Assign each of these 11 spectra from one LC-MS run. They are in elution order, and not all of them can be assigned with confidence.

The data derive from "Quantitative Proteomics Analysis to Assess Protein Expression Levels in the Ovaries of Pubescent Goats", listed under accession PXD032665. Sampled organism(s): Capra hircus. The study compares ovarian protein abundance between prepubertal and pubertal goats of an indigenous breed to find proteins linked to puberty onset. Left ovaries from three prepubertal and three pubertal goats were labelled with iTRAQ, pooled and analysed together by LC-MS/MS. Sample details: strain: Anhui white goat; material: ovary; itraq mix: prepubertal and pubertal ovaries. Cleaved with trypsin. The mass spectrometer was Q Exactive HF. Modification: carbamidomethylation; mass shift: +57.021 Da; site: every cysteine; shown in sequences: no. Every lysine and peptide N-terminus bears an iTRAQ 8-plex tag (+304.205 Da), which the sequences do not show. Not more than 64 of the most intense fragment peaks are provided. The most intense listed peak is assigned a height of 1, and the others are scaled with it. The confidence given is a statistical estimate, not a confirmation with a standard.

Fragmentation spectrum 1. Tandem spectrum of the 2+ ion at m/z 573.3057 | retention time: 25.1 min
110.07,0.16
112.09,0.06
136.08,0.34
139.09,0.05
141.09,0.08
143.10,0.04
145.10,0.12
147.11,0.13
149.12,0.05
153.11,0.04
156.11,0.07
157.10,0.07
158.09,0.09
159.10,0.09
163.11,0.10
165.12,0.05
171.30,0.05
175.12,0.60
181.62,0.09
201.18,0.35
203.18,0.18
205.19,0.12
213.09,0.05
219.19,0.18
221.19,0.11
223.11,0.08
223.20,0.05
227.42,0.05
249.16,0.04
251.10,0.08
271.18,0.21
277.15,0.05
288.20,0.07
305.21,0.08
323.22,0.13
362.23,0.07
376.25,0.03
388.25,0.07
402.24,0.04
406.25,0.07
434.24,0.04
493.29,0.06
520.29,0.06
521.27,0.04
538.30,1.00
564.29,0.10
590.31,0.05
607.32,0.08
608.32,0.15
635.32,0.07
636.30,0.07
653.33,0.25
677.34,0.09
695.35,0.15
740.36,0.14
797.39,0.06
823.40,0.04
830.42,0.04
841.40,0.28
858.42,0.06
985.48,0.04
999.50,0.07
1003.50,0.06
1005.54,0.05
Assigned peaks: 112.09 is R-NH3 immonium; 136.08 is Y immonium; 158.09 is y1-NH3; 175.12 is y1; 223.11 is int SY-CO; 249.16 is int YL-CO; 251.10 is int SY; 271.18 is y2-NH3; 277.15 is int YL; 288.20 is y2; 406.25 is b1; 434.24 is y3-NH3; 493.29 is b2; 520.29 is y4-H2O; 521.27 is y4-NH3; 538.30 is y4; 590.31 is b3-H2O; 608.32 is b3; 635.32 is y5-H2O; 636.30 is y5-NH3; 653.33 is y5; 677.34 is b4-H2O; 695.35 is b4; 740.36 is y6; 830.42 is a5; 841.40 is b5-NH3; 858.42 is b5
Shortlist:
#1 TSN[Deamidated]SYLR, 99%
Modified residues: deamidation on N3
Share of listed intensity explained: 57%
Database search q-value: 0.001
Measured neutral mass: 1144.597 Da
Residues whose order the peaks leave open: none

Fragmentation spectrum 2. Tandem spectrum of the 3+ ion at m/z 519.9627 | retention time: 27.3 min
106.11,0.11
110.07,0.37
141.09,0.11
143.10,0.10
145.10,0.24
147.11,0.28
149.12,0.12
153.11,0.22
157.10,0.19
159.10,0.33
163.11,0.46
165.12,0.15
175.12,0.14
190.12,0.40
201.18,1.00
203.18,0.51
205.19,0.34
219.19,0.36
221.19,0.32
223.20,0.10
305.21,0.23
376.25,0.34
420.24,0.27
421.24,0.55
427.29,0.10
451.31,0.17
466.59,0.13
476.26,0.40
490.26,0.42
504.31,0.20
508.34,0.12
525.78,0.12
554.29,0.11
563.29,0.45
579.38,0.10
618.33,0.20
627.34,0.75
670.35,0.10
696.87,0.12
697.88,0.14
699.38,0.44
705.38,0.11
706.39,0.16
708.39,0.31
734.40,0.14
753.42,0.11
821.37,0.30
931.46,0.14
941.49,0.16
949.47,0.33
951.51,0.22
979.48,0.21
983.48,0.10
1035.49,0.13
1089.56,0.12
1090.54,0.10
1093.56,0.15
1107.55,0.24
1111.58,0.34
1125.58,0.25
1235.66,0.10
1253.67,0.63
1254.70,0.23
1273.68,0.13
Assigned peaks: 305.21 is intact tag; 376.25 is b1; 451.31 is y1; 504.31 is b2; 508.34 is y2; 579.38 is y3; 941.49 is y7; 1089.56 is b9-H2O; 1090.54 is b9-NH3; 1107.55 is b9
Shortlist:
#1 AQLGGPEAGK and a sodium ion in place of a proton (+21.982 Da), position not fixed by the fragments, 40%
#2 something unlisted, 60%
Measured neutral mass: 1556.866 Da

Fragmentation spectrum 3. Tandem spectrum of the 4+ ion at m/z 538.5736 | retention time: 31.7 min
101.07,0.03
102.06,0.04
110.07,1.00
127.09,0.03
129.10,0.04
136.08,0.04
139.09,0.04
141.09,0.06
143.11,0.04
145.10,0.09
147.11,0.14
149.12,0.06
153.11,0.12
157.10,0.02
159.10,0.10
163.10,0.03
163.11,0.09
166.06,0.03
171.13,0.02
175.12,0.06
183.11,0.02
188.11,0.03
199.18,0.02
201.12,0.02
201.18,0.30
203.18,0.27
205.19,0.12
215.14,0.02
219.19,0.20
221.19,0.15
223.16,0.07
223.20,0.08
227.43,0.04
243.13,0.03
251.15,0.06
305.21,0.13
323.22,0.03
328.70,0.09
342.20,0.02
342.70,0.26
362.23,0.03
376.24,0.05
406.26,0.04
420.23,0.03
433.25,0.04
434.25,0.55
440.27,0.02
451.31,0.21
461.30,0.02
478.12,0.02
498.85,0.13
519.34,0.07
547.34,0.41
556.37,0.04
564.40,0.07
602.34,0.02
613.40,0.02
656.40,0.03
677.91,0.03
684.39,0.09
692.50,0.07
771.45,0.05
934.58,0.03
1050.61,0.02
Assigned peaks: 102.06 is E immonium; 110.07 is H immonium; 223.16 is int IH-CO; 243.13 is int LE; 251.15 is int IH; 342.70 is b3^2+; 406.26 is a1; 434.25 is b1; 451.31 is y1; 498.85 is y3^2+; 519.34 is a2; 547.34 is b2; 556.37 is y4^2+; 564.40 is y2; 656.40 is a3; 677.91 is y6^2+; 684.39 is b3
Shortlist:
#1 EIHLENN[Deamidated]KLK, 90%
#2 EIHLEN[Deamidated]NKLK, 10%
Same sequence; the site is what is uncertain.
Modified residues: deamidation on N7
Share of listed intensity explained: 51%
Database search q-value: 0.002
Measured neutral mass: 2150.265 Da
Residues whose order the peaks leave open: E5-N6

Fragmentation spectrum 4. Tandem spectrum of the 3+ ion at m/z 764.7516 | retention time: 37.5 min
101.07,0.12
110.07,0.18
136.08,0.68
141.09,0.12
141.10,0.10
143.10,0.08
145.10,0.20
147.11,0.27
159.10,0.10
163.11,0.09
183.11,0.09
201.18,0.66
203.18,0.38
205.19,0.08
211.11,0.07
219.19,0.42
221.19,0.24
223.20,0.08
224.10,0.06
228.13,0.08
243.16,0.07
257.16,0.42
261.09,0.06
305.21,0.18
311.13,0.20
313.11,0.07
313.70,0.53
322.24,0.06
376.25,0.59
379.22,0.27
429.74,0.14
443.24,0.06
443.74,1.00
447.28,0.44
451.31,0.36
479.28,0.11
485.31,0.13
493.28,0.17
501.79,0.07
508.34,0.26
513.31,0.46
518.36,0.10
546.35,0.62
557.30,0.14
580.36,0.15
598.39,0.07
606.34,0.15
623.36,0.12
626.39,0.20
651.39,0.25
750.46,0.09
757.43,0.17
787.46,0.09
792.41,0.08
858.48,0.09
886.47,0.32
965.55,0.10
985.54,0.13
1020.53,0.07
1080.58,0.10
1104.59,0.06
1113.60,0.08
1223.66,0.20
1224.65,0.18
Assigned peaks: 101.07 is Q immonium; 110.07 is H immonium; 228.13 is int VQ; 257.16 is b2^2+; 305.21 is intact tag; 313.70 is b3^2+; 376.25 is b1; 379.22 is b4^2+; 443.74 is b5^2+; 451.31 is y1; 485.31 is a2; 493.28 is b6^2+; 513.31 is b2; 557.30 is b7^2+; 580.36 is y2; 598.39 is a3; 626.39 is b3; 651.39 is y3; 750.46 is y4; 757.43 is b4; 886.47 is b5; 965.55 is y7; 985.54 is b6; 1080.58 is y8; 1113.60 is b7
Shortlist:
#1 AHLMEVQVN[Deamidated]GGTVAEK, 90%
Modified residues: deamidation on N9
Share of listed intensity explained: 47%
Protein: Large ribosomal subunit protein uL3 (RPL3, A0A452G2Z1)
Position in protein: 178-193
Organism: Capra hircus
Measured neutral mass: 2291.233 Da
Residues whose order the peaks leave open: G10-T12

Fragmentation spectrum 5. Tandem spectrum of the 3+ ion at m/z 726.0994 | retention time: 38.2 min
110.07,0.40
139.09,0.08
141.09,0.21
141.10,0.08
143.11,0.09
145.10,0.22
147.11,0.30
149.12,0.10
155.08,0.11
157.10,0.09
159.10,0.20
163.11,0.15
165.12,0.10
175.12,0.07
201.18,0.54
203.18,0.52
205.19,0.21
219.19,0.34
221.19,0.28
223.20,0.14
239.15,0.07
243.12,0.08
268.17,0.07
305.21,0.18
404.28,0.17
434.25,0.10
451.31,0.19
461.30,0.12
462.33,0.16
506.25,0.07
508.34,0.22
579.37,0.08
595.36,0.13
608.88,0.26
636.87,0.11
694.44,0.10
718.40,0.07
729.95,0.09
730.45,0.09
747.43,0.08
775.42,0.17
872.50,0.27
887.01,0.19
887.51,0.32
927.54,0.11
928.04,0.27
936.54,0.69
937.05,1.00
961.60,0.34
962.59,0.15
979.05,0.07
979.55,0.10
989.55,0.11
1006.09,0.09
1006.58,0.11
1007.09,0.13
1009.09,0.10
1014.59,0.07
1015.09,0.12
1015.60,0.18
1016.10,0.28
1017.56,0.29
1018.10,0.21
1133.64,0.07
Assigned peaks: no assignments
Shortlist: unidentified
Measured neutral mass: 2175.276 Da

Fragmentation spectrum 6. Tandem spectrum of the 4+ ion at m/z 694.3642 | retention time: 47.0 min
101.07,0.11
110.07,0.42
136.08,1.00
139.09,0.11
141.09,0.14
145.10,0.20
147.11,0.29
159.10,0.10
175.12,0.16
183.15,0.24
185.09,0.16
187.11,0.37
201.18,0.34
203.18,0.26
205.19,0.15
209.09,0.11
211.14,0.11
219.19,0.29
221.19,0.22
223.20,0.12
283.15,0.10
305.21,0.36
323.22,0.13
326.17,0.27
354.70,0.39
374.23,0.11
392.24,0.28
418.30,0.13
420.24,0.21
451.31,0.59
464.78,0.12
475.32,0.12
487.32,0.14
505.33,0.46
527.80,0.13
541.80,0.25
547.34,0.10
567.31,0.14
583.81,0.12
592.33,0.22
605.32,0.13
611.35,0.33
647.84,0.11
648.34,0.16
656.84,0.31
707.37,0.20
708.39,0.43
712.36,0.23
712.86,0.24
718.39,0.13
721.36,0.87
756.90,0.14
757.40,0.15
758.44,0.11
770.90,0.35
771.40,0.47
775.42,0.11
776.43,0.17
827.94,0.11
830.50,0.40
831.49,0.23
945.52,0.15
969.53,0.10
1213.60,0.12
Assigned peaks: 101.07 is Q immonium; 110.07 is H immonium; 136.08 is Y immonium; 305.21 is intact tag; 354.70 is y3^2+; 392.24 is a1; 420.24 is b1; 451.31 is y1; 541.80 is b8^2+; 583.81 is b9-NH3^2+; 592.33 is b9^2+; 605.32 is b3; 611.35 is y2; 647.84 is b10-H2O^2+; 648.34 is b10-NH3^2+; 656.84 is b10^2+; 708.39 is y3; 712.36 is b11-H2O^2+; 712.86 is b11-NH3^2+; 721.36 is b11^2+; 770.90 is b12^2+; 771.40 is b12^2+ isotope; 775.42 is b5; 776.43 is b5 isotope; 945.52 is b7
Shortlist:
#1 DGQLGLGHTEEVLYFTPCK via the M+2 peak, 99%
Modified residues: only the fixed ones
Share of listed intensity explained: 53%
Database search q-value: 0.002
Protein: Secretion regulating guanine nucleotide exchange factor (SERGEF, A0A452EUW8)
Position in protein: 78-96
Organism: Capra hircus
Measured neutral mass: 2773.428 Da (M+2 peak)
Residues whose order the peaks leave open: G2-Q3, L4-G5, L6-G7, L13-T16

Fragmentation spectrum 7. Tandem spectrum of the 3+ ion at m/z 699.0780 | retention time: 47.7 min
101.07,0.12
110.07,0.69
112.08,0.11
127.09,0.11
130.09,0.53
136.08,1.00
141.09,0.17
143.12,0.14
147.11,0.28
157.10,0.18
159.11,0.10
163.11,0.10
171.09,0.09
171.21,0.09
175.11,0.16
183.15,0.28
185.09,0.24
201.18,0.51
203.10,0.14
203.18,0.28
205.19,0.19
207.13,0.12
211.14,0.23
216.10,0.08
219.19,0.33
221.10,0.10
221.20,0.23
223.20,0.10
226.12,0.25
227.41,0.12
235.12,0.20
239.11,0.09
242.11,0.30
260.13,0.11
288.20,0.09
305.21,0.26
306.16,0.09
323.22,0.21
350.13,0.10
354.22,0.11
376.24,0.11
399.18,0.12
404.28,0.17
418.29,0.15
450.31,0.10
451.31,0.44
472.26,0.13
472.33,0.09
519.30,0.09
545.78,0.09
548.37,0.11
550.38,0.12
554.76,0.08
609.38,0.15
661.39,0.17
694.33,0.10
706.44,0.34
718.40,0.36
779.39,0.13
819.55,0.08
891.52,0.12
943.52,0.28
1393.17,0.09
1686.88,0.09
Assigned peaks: 101.07 is Q immonium; 404.28 is b1; 451.31 is y1; 519.30 is b2; 550.38 is y2; 661.39 is b4; 718.40 is b5; 819.55 is y5; 943.52 is b7
Shortlist:
#1 VN[Deamidated]AAGPQFVSGVIVK, 85%
#2 something unlisted, 15%
Modified residues: deamidation on N2
Share of listed intensity explained: 15%
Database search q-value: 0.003
Measured neutral mass: 2094.212 Da
Residues whose order the peaks leave open: P6-Q7, F8-S10, G11-I13

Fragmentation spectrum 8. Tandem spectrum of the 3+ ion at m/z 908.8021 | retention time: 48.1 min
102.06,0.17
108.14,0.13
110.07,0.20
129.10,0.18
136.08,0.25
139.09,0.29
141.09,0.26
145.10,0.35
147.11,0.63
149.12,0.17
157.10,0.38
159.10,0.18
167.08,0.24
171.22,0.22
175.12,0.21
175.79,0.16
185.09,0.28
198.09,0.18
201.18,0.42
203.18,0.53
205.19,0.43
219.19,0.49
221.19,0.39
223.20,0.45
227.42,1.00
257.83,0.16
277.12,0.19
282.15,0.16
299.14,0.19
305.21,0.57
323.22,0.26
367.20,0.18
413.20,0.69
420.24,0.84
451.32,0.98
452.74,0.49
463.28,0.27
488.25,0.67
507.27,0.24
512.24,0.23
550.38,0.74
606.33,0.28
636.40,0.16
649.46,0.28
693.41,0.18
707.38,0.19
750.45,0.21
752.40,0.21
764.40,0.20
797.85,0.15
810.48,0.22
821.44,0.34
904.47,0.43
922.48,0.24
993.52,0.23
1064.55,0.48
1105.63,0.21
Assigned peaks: 102.06 is E immonium; 136.08 is Y immonium; 305.21 is intact tag; 413.20 is int PSLD; 420.24 is b1; 451.32 is y1; 507.27 is b2; 550.38 is y2; 606.33 is b3; 649.46 is y3; 707.38 is b4; 764.40 is b5; 821.44 is b6; 904.47 is b7-H2O; 922.48 is b7; 993.52 is b8; 1064.55 is b9
Shortlist:
#1 N[Deamidated]SVTGGTAAFEPSLDYCVVK, 99%
Modified residues: deamidation on N1
Share of listed intensity explained: 37%
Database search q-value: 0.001
Measured neutral mass: 2723.384 Da
Residues whose order the peaks leave open: F10-C17

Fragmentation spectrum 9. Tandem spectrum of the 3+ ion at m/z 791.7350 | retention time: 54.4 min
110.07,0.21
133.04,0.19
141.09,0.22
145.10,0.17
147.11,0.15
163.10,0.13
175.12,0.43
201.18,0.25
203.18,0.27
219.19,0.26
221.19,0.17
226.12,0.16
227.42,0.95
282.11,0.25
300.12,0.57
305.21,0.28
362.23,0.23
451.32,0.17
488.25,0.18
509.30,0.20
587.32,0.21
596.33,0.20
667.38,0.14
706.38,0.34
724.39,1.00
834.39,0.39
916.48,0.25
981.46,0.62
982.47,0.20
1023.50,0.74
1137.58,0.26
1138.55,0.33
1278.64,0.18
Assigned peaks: 133.04 is C(cam) immonium; 175.12 is y1; 305.21 is intact tag; 362.23 is b1; 488.25 is y6; 509.30 is b2; 587.32 is y7; 596.33 is b3; 706.38 is b4-H2O; 724.39 is b4; 834.39 is y9; 981.46 is y10; 1023.50 is b7
Shortlist:
#1 GFSQPSDLVGVFSCVGGAGAR via the M+1 peak, 99%
Modified residues: only the fixed ones
Share of listed intensity explained: 49%
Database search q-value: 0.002
Protein: Tyrosine-protein kinase receptor Tie-1 (TIE1, A0A452EH46)
Position in protein: 93-113
Organism: Capra hircus
Measured neutral mass: 2372.183 Da (M+1 peak)
Residues whose order the peaks leave open: P5-D7, L8-V11, S13-C14, G16-A20

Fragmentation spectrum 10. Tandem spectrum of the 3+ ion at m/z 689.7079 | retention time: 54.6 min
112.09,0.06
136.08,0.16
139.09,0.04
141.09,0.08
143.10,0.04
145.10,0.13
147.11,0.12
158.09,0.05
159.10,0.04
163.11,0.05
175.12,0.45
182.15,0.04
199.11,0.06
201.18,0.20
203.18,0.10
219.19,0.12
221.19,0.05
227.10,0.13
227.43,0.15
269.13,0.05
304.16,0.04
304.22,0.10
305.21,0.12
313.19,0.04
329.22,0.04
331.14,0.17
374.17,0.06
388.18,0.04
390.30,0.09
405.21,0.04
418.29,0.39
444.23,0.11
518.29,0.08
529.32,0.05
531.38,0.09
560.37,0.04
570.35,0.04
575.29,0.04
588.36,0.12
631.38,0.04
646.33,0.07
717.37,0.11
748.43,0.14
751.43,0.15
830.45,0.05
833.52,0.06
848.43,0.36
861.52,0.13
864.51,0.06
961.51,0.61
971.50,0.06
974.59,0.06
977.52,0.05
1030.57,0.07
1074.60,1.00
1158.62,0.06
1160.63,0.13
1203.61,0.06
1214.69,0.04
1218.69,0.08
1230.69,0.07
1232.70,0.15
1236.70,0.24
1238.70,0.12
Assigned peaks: 112.09 is R-NH3 immonium; 136.08 is Y immonium; 158.09 is y1-NH3; 175.12 is y1; 374.17 is int PEF; 444.23 is y4-NH3; 560.37 is a3; 570.35 is b3-H2O; 575.29 is y5; 588.36 is b3; 646.33 is y6; 717.37 is y7; 751.43 is b4; 830.45 is y8; 864.51 is b5; 977.52 is y9; 1203.61 is y11
Shortlist:
#1 PSVYIPEFIAANQSAR, 99%
Modified residues: only the fixed ones
Share of listed intensity explained: 22%
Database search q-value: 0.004
Protein: Inositol-3-phosphate synthase 1 (ISYNA1, A0A452FRH9)
Position in protein: 176-191
Organism: Capra hircus
Measured neutral mass: 2066.102 Da
Residues whose order the peaks leave open: P1-V3, P6-E7, N12-A15

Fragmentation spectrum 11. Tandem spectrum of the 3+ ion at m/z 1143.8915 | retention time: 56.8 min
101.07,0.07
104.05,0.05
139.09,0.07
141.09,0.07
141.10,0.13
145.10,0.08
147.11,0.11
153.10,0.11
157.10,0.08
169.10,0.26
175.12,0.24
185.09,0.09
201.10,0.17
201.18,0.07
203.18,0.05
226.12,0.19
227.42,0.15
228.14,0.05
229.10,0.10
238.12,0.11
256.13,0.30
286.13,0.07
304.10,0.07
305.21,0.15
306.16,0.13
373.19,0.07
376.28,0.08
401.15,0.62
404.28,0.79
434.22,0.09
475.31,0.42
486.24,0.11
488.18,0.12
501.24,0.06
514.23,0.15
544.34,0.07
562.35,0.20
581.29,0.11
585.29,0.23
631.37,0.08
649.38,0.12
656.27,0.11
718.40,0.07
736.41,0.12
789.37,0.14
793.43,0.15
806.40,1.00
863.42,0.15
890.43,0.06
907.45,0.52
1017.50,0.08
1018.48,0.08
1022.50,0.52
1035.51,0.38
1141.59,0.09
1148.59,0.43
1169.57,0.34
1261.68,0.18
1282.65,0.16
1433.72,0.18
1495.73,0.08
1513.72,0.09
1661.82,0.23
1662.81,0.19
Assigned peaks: 101.07 is Q immonium; 104.05 is M immonium; 157.10 is int SP-CO; 169.10 is int PA; 175.12 is y1; 185.09 is int SP; 201.10 is int PM-CO; 226.12 is int PQ; 229.10 is int PM; 238.12 is int SPA-H2O; 256.13 is int SPA; 304.10 is int MGD; 306.16 is y2; 373.19 is int PQF; 376.28 is a1; 401.15 is int PMGD; 404.28 is b1; 434.22 is y3; 475.31 is b2; 501.24 is int PQFQ; 514.23 is int PMGDI; 544.34 is b3-H2O; 562.35 is b3; 581.29 is y4; 631.37 is b4-H2O; 649.38 is b4; 718.40 is b5-H2O; 736.41 is b5; 789.37 is y6-NH3; 793.43 is b6; 806.40 is y6; 890.43 is y7-NH3; 907.45 is y7; 1017.50 is y8-H2O; 1018.48 is y8-NH3; 1022.50 is b8; 1035.51 is y8; 1141.59 is a9; 1148.59 is y9; 1169.57 is b9; 1261.68 is y10; 1282.65 is b10; 1433.72 is y12; 1495.73 is b13-H2O; 1513.72 is b13; 1661.82 is y14
Shortlist:
#1 VASSSGNN[Deamidated]FLSGSPASPMGDILQTPQFQMR, 65%
#2 VASSSGN[Deamidated]NFLSGSPASPMGDILQTPQFQMR, 30%
Same sequence; the site is what is uncertain.
Measured neutral mass: 3428.653 Da